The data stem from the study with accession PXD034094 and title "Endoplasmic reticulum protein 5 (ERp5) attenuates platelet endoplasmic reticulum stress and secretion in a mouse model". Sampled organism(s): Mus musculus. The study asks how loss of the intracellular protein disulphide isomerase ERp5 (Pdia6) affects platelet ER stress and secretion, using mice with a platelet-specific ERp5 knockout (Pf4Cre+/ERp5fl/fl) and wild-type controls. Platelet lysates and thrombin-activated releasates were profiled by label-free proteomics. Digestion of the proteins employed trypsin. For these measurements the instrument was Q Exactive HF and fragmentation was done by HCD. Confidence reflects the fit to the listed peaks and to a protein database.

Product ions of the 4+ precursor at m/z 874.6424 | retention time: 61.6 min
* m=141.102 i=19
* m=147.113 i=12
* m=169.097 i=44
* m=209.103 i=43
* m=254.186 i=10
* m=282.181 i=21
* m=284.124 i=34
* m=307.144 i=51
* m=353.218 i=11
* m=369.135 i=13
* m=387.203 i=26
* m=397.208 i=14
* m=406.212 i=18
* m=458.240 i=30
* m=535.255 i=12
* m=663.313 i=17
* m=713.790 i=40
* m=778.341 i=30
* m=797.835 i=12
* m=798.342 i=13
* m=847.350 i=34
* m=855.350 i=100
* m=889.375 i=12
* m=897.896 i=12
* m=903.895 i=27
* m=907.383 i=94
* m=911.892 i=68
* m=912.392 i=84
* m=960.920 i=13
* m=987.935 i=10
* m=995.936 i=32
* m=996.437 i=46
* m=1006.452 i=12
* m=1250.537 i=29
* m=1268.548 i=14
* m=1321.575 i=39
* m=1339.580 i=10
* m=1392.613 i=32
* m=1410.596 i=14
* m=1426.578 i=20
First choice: no confident match
Measured neutral mass: 3494.540 Da